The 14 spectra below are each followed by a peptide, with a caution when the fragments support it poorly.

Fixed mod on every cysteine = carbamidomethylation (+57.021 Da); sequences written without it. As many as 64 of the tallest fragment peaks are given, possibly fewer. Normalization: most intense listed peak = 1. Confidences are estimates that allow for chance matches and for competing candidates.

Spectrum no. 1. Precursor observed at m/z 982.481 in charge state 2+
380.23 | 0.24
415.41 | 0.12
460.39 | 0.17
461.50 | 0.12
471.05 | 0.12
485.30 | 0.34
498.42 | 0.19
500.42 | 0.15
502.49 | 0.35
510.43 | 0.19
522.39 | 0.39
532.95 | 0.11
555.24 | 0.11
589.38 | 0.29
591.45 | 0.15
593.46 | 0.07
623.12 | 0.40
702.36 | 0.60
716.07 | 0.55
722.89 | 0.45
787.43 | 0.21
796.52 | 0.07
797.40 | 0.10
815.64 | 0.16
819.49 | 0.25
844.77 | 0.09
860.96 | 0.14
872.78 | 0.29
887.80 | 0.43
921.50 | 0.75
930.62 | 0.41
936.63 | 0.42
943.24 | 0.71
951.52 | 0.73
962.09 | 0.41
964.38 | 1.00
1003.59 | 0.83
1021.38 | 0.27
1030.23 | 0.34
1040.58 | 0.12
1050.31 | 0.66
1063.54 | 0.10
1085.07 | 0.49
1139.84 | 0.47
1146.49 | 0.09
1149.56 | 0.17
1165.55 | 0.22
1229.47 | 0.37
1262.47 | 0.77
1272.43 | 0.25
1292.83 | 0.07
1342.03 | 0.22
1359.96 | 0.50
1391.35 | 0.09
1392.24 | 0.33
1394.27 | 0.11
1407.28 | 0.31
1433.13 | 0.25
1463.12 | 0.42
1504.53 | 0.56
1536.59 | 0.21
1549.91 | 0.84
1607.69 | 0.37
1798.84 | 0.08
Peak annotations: 415.41 b3, 460.39 y4, 485.30 b4-NH3, 502.49 b4 or y9-H2O²⁺, 555.24 b5-H2O, 589.38 y5, 702.36 b6, 787.43 a7, 797.40 b7-H2O, 815.64 b7, 819.49 y7, 1021.38 y9, 1149.56 y10, 1262.47 y11, 1504.53 b13, 1549.91 y14
Likeliest peptide: (+26.02)-M(+15.99)QLSAELQSDTEEILSK - 85% or something unlisted - 15%
Mods: an acetaldehyde adduct on the N-terminus and oxidation on M1 | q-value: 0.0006 | Residues whose order the peaks leave open: M1-L3, S4-E6, S9-D10, T11-E12, I14-K17

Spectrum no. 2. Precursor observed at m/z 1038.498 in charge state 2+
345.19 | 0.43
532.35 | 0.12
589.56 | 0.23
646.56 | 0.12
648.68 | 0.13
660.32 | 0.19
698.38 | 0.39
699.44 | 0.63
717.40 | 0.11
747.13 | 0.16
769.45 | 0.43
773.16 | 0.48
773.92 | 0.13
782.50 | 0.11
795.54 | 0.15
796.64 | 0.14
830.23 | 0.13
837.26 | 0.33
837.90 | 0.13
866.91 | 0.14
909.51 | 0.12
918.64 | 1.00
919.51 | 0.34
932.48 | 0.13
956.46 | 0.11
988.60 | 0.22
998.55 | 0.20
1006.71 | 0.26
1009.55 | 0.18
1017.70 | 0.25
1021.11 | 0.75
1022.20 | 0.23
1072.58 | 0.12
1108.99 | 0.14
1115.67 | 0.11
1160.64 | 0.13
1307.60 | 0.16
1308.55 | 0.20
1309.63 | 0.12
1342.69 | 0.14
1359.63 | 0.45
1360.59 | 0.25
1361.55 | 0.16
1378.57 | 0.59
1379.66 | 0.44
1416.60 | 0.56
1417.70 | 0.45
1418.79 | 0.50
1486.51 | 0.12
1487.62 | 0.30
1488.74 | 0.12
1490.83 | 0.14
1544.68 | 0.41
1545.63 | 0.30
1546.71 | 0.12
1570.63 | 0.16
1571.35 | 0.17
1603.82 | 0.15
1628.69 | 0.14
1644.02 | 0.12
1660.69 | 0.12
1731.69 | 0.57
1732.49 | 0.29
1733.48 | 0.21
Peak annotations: 345.19 y3, 698.38 y7, 769.45 y8, 1115.67 y11, 1160.64 b11, 1307.60 b12, 1378.57 b13, 1379.66 b13 13C, 1603.82 b15, 1660.69 b16, 1731.69 b17
Likeliest peptide: (+42.01)-TIYQGAGPMQAM(+15.99)APQGAPTK - 35% or something unlisted - 65%

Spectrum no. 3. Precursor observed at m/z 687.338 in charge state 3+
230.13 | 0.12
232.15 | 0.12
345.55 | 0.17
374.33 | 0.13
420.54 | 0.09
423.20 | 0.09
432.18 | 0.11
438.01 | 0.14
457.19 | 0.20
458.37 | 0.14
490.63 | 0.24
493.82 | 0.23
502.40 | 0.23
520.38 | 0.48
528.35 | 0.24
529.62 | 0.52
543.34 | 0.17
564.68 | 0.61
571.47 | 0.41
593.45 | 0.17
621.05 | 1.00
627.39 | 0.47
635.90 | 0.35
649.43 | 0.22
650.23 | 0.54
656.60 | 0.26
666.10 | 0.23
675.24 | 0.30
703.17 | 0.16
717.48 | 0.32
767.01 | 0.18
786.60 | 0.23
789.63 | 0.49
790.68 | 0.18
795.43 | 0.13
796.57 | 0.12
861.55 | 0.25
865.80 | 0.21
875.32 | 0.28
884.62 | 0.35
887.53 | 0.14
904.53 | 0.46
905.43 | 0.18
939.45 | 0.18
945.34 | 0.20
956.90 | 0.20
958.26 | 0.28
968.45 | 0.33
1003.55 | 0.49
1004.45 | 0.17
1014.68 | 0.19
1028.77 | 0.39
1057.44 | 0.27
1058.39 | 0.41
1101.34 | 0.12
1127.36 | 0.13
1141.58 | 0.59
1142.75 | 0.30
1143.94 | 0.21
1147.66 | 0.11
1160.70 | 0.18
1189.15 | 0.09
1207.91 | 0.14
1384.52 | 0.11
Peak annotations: 457.19 y3, 502.40 y8²⁺, 520.38 b9-H2O²⁺, 528.35 y4, 529.62 b9²⁺, 593.45 y10-H2O²⁺, 627.39 b5, 635.90 b11²⁺, 675.24 y5, 717.48 y12²⁺, 767.01 b13²⁺, 904.53 y7, 905.43 y7 13C, 1003.55 y8, 1004.45 y8 13C, 1057.44 b9
Likeliest peptide: RLEDLSE(+14.02)SIVNDFAYM(+15.99)K - 85% or something unlisted - 15%
Mods: methylation on E7 and oxidation on M16 | Formula: C90H142N22O31S | Residues whose order the peaks leave open: R1-L5, S6-I9, Y15-K17

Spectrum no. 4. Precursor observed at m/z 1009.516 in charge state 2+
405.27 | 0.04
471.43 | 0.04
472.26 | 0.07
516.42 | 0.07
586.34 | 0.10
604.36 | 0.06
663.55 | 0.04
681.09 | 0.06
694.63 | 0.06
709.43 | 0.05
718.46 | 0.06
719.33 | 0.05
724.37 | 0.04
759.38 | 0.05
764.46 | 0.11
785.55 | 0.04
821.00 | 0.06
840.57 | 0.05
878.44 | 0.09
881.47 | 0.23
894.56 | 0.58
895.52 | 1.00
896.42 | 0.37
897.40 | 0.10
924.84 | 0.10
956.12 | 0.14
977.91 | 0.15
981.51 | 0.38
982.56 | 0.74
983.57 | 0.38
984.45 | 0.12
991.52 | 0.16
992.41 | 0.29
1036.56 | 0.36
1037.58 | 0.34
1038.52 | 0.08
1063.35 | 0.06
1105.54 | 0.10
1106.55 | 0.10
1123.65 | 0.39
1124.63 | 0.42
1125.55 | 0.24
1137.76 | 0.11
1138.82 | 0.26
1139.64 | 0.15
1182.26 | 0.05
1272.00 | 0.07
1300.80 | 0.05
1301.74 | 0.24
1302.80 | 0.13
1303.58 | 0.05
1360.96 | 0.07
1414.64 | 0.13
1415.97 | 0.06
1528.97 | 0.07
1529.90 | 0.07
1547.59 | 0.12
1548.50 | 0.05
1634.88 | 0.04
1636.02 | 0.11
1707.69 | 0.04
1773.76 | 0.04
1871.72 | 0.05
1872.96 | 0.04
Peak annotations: 471.43 y4, 586.34 y5 or b6-H2O, 604.36 b6, 878.44 y8-NH3, 895.52 y8, 896.42 y8 13C, 982.56 y9, 983.57 y9 13C, 1036.56 b10, 1105.54 b11-H2O, 1123.65 b11, 1138.82 y11, 1139.64 y11 13C, 1300.80 b13-NH3, 1301.74 y12, 1302.80 y12 13C, 1414.64 y13 or b14-H2O, 1529.90 b15-H2O, 1634.88 y15
Likeliest peptide: AQIAGYLYGVSPPDN(+0.98)PQVK - 80% or AQIAGYLYGVSPPDNPQ(+0.98)VK - 15%
Too few site-determining ions to place the modification firmly.

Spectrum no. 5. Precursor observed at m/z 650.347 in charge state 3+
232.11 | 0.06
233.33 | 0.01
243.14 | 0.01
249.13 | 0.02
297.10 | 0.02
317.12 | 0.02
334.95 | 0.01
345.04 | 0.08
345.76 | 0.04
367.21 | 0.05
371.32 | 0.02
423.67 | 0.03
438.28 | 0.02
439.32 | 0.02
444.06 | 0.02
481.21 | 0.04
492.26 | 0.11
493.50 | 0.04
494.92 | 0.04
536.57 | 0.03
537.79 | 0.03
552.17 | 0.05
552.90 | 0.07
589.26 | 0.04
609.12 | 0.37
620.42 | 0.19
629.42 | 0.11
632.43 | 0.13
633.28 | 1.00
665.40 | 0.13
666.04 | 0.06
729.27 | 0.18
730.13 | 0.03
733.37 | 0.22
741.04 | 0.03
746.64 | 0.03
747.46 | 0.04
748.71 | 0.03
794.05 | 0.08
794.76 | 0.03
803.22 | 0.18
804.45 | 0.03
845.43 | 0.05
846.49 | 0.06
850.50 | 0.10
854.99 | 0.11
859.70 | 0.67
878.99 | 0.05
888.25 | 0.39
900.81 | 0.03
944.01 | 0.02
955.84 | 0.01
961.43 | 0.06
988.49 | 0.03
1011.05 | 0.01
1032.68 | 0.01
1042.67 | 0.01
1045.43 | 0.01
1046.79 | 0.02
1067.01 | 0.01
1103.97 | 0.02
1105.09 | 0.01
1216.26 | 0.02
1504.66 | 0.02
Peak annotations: 232.11 y2, 345.04 y3, 367.21 y6²⁺, 423.67 y7²⁺, 481.21 y8²⁺, 492.26 y4, 494.92 b9²⁺, 552.17 b10²⁺, 609.12 b11²⁺, 620.42 y5, 665.40 b12²⁺, 729.27 b13²⁺ or b6-H2O, 733.37 y6, 747.46 b6, 794.05 b14-H2O²⁺, 803.22 b14²⁺, 846.49 y7, 850.50 b15-H2O²⁺, 859.70 b15²⁺, 878.99 b16-H2O²⁺, 888.25 b16²⁺, 961.43 y8, 988.49 b9
Likeliest peptide: GRW(+3.99)TELGALDILQM(+15.99)LGR - 80% or something unlisted - 20%

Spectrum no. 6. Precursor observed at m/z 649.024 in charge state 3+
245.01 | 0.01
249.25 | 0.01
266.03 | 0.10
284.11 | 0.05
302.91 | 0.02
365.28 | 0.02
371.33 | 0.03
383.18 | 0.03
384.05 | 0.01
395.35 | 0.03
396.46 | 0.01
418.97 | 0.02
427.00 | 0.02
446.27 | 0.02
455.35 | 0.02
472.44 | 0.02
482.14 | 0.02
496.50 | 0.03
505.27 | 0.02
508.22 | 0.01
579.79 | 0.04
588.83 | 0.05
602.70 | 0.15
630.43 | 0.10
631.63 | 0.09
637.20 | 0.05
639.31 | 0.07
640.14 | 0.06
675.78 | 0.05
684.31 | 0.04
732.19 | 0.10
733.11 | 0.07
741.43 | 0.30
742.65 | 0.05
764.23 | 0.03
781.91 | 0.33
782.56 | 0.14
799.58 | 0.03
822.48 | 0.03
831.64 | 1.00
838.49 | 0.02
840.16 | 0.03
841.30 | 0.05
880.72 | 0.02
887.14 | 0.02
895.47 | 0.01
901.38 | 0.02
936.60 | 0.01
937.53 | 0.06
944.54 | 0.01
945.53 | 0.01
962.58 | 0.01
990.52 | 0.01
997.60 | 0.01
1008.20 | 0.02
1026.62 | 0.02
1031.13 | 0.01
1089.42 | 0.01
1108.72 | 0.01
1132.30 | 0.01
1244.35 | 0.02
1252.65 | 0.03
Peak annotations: 266.03 b2-H2O, 284.11 b2, 371.33 y7²⁺, 383.18 b3, 384.05 b3 13C, 482.14 b4, 675.78 y12²⁺, 684.31 y6, 732.19 y13²⁺, 741.43 y7, 781.91 y14²⁺, 831.64 y15²⁺, 937.53 y9
Likeliest peptide: (+42.01)-LQVVLEHM(+15.99)PVGPDAILR - 80% or something unlisted - 20%

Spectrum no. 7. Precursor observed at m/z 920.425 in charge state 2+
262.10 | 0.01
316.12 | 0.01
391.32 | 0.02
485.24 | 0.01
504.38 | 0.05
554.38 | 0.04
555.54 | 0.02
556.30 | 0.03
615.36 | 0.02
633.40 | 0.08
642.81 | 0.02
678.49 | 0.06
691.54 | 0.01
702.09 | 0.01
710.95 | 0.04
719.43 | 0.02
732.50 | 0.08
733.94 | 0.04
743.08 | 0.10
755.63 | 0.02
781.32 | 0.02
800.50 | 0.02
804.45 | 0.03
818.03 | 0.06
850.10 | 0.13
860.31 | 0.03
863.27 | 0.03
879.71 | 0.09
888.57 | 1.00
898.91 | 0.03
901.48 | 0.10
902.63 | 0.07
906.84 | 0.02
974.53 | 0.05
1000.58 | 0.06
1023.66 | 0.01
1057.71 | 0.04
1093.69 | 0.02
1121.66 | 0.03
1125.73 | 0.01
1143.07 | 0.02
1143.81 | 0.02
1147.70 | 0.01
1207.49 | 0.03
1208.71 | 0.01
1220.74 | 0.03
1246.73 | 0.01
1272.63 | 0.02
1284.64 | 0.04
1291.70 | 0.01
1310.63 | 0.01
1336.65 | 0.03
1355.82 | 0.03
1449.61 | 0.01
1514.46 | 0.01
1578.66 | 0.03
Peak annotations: 504.38 y4, 556.30 b5, 633.40 y5, 678.49 y11²⁺, 719.43 b6, 732.50 y6, 733.94 y12-H2O²⁺, 743.08 y12²⁺, 800.50 y13²⁺, 850.10 y14²⁺, 974.53 y8, 1121.66 y9, 1207.49 b10, 1284.64 y10, 1336.65 b11, 1355.82 y11, 1578.66 b13
Likeliest peptide: (+26.02)-DVDEAYM(+15.99)NKVELESR - 90%
Mods: an acetaldehyde adduct on the N-terminus and oxidation on M7 | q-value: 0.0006 | Residues whose order the peaks leave open: N8-K9, L12-E13, S14-R15

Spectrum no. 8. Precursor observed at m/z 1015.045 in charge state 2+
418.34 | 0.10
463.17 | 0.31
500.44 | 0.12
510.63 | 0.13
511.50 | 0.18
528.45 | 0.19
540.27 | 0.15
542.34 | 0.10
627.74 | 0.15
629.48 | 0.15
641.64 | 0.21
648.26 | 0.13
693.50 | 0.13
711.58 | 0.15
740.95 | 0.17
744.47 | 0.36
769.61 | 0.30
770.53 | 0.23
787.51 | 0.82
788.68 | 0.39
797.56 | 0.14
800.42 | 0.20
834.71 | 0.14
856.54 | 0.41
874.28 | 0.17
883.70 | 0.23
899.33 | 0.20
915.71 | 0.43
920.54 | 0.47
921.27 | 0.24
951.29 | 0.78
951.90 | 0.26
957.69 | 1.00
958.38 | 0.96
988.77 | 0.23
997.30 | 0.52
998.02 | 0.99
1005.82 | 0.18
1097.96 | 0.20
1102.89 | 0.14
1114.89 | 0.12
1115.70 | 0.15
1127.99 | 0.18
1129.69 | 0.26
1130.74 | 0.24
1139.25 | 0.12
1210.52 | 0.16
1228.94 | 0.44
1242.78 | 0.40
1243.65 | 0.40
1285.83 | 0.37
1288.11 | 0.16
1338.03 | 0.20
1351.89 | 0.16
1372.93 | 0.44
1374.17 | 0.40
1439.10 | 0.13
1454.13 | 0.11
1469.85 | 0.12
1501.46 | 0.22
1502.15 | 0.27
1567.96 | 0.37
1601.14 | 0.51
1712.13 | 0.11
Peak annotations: 500.44 a5, 511.50 b5-NH3, 528.45 b5, 629.48 a6, 744.47 b7, 787.51 y7, 788.68 y7 13C, 915.71 y8, 957.69 y18²⁺, 1129.69 y10, 1228.94 y11, 1242.78 b12, 1285.83 y12, 1372.93 y13, 1567.96 b15, 1601.14 y15, 1712.13 y16-NH3
Likeliest peptide: DGQKVESGVLTKPVEAE(+14.02)TK - 65% or DGQKVESGVLTKPVE(+14.02)AETK - 20% or something unlisted - 15%
Too few site-determining ions to place the modification firmly.

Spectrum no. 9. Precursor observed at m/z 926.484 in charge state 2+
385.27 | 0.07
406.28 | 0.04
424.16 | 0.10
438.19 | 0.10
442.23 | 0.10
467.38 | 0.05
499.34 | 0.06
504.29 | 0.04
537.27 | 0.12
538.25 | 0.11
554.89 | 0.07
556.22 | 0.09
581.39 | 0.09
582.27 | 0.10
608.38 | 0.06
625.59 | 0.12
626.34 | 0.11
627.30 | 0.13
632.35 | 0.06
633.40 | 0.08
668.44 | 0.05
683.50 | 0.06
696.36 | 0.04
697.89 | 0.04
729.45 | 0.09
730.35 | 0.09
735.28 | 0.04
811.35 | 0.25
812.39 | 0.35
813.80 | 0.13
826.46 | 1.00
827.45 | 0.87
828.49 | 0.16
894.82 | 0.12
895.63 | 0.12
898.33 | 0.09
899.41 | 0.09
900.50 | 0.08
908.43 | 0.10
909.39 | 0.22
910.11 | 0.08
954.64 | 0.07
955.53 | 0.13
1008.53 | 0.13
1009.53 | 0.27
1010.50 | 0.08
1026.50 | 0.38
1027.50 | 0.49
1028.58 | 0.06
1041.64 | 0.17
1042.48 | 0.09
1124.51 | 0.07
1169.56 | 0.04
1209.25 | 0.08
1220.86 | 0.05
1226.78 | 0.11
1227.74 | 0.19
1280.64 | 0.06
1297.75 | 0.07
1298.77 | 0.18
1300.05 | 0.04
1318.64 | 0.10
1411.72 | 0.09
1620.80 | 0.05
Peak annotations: 424.16 b4-H2O, 438.19 y4, 442.23 b4, 537.27 b5-H2O, 608.38 b6-H2O, 626.34 b6, 632.35 y6, 683.50 b7, 729.45 y7, 811.35 b8, 813.80 y16²⁺, 826.46 y8, 898.33 b9, 954.64 y9, 1008.53 b10-H2O, 1009.53 b10-NH3, 1010.50 b10-NH3 13C, 1026.50 b10, 1041.64 y10, 1042.48 y10 13C, 1169.56 y11, 1226.78 y12, 1280.64 y13-NH3, 1297.75 y13
Likeliest peptide: (+26.02)-EANTLAGQSQPPPPPPPK - 90%
Mods: an acetaldehyde adduct on the N-terminus | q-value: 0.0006 | Residues whose order the peaks leave open: E1-A2, N3-T4, P15-K18

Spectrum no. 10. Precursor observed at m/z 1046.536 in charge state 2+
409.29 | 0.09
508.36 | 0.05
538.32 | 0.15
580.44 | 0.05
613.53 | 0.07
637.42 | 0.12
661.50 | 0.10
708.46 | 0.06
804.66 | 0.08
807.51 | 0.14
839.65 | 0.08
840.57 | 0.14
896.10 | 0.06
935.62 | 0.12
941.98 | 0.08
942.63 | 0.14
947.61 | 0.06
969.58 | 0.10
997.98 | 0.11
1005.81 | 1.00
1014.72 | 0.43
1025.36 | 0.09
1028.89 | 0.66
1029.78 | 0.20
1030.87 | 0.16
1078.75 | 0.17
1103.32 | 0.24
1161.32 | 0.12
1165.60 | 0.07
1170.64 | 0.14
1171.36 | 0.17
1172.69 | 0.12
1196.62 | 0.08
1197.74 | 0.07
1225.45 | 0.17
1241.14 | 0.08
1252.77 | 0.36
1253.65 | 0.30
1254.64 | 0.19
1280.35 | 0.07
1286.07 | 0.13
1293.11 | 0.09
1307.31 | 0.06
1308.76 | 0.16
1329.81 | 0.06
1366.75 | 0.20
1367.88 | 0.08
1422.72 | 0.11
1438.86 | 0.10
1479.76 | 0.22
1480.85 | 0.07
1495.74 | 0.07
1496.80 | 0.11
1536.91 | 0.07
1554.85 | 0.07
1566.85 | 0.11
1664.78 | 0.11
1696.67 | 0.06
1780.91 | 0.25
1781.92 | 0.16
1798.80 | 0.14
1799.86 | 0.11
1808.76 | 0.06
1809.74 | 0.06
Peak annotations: 409.29 y3, 508.36 b4-H2O, 538.32 y4, 580.44 b5-NH3, 637.42 y5, 708.46 b6-H2O, 807.51 y7, 839.65 b7, 896.10 y16-H2O²⁺, 935.62 y8, 1196.62 y10, 1197.74 y10 13C, 1253.65 y11, 1254.64 y11 13C, 1366.75 y12, 1367.88 y12 13C, 1438.86 b13-NH3, 1495.74 y13, 1536.91 b14-H2O, 1554.85 b14, 1566.85 y14, 1780.91 b16-H2O
Likeliest peptide: (+42.01)-LKLEAELGNM(+15.99)QGLVEDFK - 85% or something unlisted - 15%
Mods: acetylation on the N-terminus and oxidation on M10 | Formula: C92H150N22O31S | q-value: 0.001 | Residues whose order the peaks leave open: L1-E4, N9-M10, G12-L13, D16-K18

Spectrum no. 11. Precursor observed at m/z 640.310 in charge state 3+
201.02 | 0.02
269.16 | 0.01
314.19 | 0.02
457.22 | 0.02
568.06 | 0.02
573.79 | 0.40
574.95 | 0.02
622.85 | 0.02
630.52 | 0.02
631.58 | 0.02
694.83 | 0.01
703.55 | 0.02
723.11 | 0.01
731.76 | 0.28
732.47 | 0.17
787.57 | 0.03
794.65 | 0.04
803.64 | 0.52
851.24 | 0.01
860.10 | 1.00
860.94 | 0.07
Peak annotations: 201.02 b2, 314.19 b3, 457.22 b4, 573.79 y15³⁺, 703.55 y12²⁺, 731.76 y13²⁺, 803.64 y14²⁺, 860.10 y15²⁺
Likeliest peptide: SLLE(+14.02)GQEDHYNNLSASK - 40% or something unlisted - 60%

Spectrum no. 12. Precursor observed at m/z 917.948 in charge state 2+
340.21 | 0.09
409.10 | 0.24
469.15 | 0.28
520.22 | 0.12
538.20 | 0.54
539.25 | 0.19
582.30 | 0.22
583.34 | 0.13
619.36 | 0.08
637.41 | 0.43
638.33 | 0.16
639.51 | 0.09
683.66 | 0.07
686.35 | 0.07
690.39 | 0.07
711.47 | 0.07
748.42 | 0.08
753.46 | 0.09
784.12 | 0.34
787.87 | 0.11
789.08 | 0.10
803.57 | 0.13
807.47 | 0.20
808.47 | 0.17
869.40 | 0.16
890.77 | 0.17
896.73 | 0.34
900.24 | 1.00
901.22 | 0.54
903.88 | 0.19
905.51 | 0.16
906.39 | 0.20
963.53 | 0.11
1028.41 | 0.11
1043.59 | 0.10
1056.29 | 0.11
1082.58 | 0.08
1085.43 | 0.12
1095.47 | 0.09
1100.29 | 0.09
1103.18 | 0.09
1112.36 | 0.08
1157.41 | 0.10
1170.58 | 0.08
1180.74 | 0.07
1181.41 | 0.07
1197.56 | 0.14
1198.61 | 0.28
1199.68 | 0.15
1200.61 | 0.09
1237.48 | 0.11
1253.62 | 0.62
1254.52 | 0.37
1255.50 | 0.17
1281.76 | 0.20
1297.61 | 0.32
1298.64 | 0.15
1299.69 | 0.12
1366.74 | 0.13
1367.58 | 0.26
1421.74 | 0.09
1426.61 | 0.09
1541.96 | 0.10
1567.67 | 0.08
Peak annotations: 340.21 b3, 409.10 y3, 469.15 b4, 520.22 y4-H2O, 538.20 y4, 539.25 y4 13C, 582.30 b5, 619.36 y5-H2O, 637.41 y5, 638.33 y5 13C, 683.66 y12²⁺, 748.42 y13²⁺, 753.46 b7, 784.12 y14²⁺, 807.47 y7, 900.24 b8, 901.22 b8 13C, 1028.41 b9, 1082.58 y9, 1085.43 b10, 1170.58 a11, 1180.74 b11-H2O, 1181.41 b11-NH3, 1198.61 b11, 1199.68 b11 13C, 1253.62 y11, 1254.52 y11 13C, 1297.61 b12, 1298.64 b12 13C, 1366.74 y12, 1426.61 b13
Likeliest peptide: (+26.02)-LEAELGNM(+15.99)QGLVEDFK - 90%
Mods: an acetaldehyde adduct on the N-terminus and oxidation on M8 | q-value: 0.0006 | Residues whose order the peaks leave open: L1-E2, G6-N7, D14-K16

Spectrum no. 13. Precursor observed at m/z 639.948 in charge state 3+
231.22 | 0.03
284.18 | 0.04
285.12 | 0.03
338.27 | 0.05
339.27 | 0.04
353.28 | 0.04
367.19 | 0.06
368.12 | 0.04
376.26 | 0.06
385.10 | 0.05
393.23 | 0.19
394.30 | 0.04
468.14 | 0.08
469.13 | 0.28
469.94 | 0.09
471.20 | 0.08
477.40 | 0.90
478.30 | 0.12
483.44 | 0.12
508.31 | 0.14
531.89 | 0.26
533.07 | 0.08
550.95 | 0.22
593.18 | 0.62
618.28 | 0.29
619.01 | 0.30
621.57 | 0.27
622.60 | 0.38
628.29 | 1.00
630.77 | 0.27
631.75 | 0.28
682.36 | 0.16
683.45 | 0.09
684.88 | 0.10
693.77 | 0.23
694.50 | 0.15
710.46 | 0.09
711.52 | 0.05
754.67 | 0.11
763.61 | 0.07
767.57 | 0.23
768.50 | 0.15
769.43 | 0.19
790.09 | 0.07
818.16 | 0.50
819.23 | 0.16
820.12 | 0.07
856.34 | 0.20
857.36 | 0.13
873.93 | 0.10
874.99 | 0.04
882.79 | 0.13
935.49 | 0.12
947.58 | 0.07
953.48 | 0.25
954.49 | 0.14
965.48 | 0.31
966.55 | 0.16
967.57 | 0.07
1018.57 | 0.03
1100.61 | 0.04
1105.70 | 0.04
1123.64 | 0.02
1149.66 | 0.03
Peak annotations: 284.18 b3, 367.19 b4-H2O, 393.23 y2, 394.30 y2 13C, 477.40 y8²⁺, 483.44 b9²⁺, 508.31 y3, 531.89 b10²⁺, 550.95 y9²⁺, 619.01 b12²⁺, 682.36 y5, 683.45 y5 13C, 684.88 y12-H2O²⁺, 693.77 y12²⁺, 763.61 b15²⁺, 767.57 y13²⁺, 769.43 y6, 818.16 y14²⁺, 856.34 y7, 857.36 y7 13C, 882.79 y15²⁺, 953.48 y8, 954.49 y8 13C, 965.48 b9, 966.55 b9 13C, 1100.61 y9, 1149.66 b11
Likeliest peptide: GPETM(+15.99)ASKFPSSSSDW(+31.99)R - 90%
Mods: oxidation on M5 and dioxidation on W16 | Formula: C80H120N22O31S | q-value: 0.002 | Residues whose order the peaks leave open: G1-P2, A6-K8, W16-R17

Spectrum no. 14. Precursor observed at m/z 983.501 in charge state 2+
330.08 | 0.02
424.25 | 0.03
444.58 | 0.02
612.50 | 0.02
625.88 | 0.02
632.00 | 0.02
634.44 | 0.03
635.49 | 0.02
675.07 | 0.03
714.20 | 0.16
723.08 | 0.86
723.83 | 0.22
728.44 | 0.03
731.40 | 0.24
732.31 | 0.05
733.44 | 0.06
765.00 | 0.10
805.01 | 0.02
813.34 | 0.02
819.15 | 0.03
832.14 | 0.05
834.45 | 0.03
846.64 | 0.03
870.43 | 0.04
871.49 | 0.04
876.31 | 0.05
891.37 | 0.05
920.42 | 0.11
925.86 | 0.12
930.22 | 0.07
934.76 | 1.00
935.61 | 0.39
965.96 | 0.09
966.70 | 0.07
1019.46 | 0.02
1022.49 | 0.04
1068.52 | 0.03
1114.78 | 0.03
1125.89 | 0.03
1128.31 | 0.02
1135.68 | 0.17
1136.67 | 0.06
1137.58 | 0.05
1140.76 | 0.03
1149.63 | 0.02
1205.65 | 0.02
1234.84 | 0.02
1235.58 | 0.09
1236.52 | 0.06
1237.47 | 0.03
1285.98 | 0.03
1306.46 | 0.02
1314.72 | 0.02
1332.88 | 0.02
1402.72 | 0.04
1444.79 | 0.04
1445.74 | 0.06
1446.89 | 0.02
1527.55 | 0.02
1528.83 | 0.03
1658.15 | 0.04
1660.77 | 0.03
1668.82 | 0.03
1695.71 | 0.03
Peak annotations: 424.25 b5-H3PO4, 625.88 y12²⁺, 634.44 y6, 714.20 y14-H2O²⁺ or y7-NH3, 723.08 y14²⁺, 731.40 y7, 732.31 y7 13C, 733.44 b8-H3PO4, 813.34 b8-H2O, 846.64 b9-H3PO4, 934.76 p-H3PO4²⁺, 1022.49 y10, 1135.68 y11, 1136.67 y11 13C, 1234.84 b13-H3PO4, 1235.58 b12, 1236.52 b12 13C, 1314.72 b13-H2O, 1444.79 y14
Likeliest peptide: AGVLT(+79.97)PPDLGPHPPPPAPR - 90%
Mods: phosphorylation on T5 | Formula: C87H137N24O26P | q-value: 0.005 | Residues whose order the peaks leave open: A1-T5, G10-H12, P14-R19

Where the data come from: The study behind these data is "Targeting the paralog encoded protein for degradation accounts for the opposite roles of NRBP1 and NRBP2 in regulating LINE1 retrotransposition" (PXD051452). This sample is of Homo sapiens origin. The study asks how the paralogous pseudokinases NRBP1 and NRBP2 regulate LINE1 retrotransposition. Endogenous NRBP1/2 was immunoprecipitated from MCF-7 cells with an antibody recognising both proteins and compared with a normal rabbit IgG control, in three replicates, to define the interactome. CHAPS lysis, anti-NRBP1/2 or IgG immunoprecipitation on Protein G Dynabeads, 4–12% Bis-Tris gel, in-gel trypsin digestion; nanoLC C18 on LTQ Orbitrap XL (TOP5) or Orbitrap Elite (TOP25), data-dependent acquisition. Protease: trypsin. Fragment m/z values are accurate only to about 0.5.